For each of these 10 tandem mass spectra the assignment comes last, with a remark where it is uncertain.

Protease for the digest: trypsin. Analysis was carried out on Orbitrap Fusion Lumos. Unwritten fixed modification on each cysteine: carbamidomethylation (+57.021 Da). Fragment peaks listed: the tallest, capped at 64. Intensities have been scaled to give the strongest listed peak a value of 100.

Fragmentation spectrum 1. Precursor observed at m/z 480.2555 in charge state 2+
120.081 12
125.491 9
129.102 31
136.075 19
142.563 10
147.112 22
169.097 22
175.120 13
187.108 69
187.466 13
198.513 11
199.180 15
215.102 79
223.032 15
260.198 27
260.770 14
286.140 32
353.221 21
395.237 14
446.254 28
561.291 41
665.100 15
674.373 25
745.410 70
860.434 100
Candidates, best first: {"VDALDGEIK": "99%"}
PTMs: none
Bonds covered: 7 of 8
Marked peaks: y1 +K (147.112), y2 +I (260.198), y4 +GE (446.254), y5 +D (561.291), y6 +L (674.373), y7 +A (745.410), y8 +D (860.434), b2 +VD (215.102), b3 +A (286.140), y1-H2O (129.102), a2 (187.108)

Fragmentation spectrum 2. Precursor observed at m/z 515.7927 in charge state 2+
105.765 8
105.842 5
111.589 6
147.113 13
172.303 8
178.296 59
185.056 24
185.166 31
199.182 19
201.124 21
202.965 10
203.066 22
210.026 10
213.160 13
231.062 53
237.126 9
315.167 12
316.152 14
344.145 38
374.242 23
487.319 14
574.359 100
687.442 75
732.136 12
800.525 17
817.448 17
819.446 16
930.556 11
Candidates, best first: {"DDLLSINLK": "99%"}
PTMs: none
Bonds covered: 6 of 8
Marked peaks: y1 +K (147.113), y3 +NL (374.242), y4 +I (487.319), y5 +S (574.359), y6 +L (687.442), y7 +L (800.525), b2 +DD (231.062), b3 +L (344.145), a2 (203.066), a3 (316.152), int. LS (201.124), int. SIN (315.167)

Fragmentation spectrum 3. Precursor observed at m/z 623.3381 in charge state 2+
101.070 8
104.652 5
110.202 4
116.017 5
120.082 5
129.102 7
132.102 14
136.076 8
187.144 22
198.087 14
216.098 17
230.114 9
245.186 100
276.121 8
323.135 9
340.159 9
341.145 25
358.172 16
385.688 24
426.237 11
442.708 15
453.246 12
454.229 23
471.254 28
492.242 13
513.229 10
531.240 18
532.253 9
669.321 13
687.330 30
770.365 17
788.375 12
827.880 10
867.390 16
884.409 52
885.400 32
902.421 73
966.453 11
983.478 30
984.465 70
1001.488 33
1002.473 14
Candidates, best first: {"NETTAQEKVII": "80%", "NTETAQEKVII": "10%"}
Marked peaks (first sequence): y1 +I (132.102), y2 +I (245.186), b8 (902.421), b9 +V (1001.488), b8-H2O (884.409), b8-NH3 (885.400), b8-H2O++ (442.708), b9-H2O (983.478), b9-NH3 (984.465), b9-H2O++ (492.242), a2 (216.098), Q immonium (101.070)

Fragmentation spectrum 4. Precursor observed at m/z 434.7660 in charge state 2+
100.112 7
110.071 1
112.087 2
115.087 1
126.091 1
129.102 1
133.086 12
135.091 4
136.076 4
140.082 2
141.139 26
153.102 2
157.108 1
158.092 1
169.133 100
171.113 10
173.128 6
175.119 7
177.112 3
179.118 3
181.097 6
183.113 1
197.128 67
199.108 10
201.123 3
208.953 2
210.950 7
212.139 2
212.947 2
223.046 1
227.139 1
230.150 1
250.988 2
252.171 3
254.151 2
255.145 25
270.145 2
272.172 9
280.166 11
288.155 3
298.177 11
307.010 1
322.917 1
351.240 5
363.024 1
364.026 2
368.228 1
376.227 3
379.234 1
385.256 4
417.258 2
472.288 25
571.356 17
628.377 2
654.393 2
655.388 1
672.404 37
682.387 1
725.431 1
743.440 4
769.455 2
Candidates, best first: {"VPTVISPR": "45%", "VPVTISPR": "25%"}
Marked peaks (first sequence): y1 +R (175.119), y2 +P (272.172), y4 +IS (472.288), y5 +V (571.356), y6 +T (672.404), y7 +P (769.455), b2 +VP (197.128), b3 +T (298.177), y1-H2O (157.108), y1-NH3 (158.092), y2-NH3 (255.145), y6-H2O (654.393), y7-H2O++ (376.227), b2-H2O (179.118), b3-H2O (280.166), b4-H2O (379.234), a2 (169.133), int. PT-CO (171.113), int. TV-CO (173.128), int. PT-H2O (181.097), int. TV-H2O (183.113), int. PT (199.108), int. TV (201.123), R-NH3 immonium (112.087)

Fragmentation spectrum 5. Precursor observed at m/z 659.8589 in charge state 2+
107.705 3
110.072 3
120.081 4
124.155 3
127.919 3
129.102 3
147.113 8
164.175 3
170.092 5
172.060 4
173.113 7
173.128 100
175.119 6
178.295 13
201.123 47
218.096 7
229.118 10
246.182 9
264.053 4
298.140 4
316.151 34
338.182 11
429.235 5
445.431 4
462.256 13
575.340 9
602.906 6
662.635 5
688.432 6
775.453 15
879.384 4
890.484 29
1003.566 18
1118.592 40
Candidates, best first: {"LSDLKHMRYR": "55%"}
Marked peaks: y1 +R (175.119), y2 +Y (338.182), y6 (890.484), y7 +L (1003.566), y8 +D (1118.592), b2 +LS (201.123), b3 +D (316.151), b4 +L (429.235), b3-H2O (298.140), a2 (173.128), int. DL (229.118), H immonium (110.072)

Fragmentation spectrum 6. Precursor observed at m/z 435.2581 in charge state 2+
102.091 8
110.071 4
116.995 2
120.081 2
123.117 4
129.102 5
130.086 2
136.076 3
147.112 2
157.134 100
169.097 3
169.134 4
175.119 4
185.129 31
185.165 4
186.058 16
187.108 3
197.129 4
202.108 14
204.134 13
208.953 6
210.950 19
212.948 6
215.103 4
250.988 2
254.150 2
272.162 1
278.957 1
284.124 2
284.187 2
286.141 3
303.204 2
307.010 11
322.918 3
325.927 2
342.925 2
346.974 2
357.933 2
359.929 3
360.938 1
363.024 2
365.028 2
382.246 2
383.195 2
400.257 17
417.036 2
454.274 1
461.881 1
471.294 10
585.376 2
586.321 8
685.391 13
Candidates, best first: {"AIVDAPVGK": "99%"}
PTMs: none
Bonds covered: 7 of 8
Marked peaks: y1 +K (147.112), y2 +G (204.134), y3 +V (303.204), y4 +P (400.257), y5 +A (471.294), y6 +D (586.321), y7 +V (685.391), b2 +AI (185.129), y1-H2O (129.102), y1-NH3 (130.086), y2-NH3 (187.108), y4-H2O (382.246), a2 (157.134), int. AP (169.097), int. PV-CO (169.134), int. PV (197.129), int. VD (215.103), int. PVG (254.150), int. DAP (284.124), int. VDA (286.141), int. VDAP (383.195)

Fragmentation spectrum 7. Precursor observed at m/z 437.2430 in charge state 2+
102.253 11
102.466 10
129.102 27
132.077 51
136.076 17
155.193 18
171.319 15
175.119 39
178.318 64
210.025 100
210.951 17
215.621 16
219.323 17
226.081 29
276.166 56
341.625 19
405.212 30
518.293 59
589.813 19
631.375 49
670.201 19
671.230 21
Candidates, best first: {"NQLLETR": "95%"}
PTMs: none
Bonds covered: 5 of 6
Marked peaks: y1 +R (175.119), y2 +T (276.166), y3 +E (405.212), y4 +L (518.293), y5 +L (631.375), b2-NH3 (226.081)

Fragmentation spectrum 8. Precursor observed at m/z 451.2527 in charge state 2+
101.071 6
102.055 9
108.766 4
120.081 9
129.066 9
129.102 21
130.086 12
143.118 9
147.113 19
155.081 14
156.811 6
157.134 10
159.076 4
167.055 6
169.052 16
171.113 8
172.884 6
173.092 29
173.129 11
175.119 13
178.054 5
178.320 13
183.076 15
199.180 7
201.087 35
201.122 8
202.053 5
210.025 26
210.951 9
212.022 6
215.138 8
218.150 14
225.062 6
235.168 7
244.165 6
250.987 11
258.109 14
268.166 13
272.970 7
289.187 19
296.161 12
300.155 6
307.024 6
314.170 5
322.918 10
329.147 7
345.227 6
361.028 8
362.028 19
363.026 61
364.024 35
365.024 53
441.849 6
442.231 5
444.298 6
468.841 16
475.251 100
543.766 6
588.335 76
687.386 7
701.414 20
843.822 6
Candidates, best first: {"EAILGEAAK": "90%"}
PTMs: none
Bonds covered: 6 of 8
Marked peaks: y1 +K (147.113), y2 +A (218.150), y3 +A (289.187), y5 +GE (475.251), y6 +L (588.335), y7 +I (701.414), b2 +EA (201.087), b3 +I (314.170), y1-H2O (129.102), y1-NH3 (130.086), y2-NH3 (201.122), b2-H2O (183.076), b3-H2O (296.161), a1 (102.055), a2 (173.092), int. LG-CO (143.118), int. LG (171.113), int. GEA (258.109), int. LGE (300.155), int. GEAA (329.147)

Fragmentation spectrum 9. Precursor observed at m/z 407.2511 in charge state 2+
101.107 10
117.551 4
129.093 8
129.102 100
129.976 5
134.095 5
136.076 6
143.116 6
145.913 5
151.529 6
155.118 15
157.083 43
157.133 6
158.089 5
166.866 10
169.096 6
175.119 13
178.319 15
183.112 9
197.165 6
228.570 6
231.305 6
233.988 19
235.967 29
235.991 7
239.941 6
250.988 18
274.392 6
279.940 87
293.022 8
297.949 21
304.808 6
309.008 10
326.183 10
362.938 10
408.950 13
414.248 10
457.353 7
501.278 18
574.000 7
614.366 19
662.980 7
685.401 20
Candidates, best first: {"KALSAPAR": "95%"}
PTMs: none
Bonds covered: 5 of 7
Marked peaks: y1 +R (175.119), y4 +APA (414.248), y5 +S (501.278), y6 +L (614.366), y7 +A (685.401), y1-NH3 (158.089), y3-NH3 (326.183), b2-NH3 (183.112), a1 (101.107)

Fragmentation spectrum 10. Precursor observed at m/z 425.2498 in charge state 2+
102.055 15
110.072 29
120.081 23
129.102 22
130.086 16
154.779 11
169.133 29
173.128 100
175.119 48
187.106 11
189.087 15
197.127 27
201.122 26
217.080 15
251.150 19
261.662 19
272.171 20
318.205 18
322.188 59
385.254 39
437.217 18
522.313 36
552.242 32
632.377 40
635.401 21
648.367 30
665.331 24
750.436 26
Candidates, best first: {"VDLHLPR": "98%"}
PTMs: none
Bonds covered: 6 of 6
Marked peaks: y1 +R (175.119), y2 +P (272.171), y3 +L (385.254), y4 +H (522.313), y4++ (261.662), y5 +L (635.401), y5++ (318.205), y6 +D (750.436), a2 (187.106), H immonium (110.072)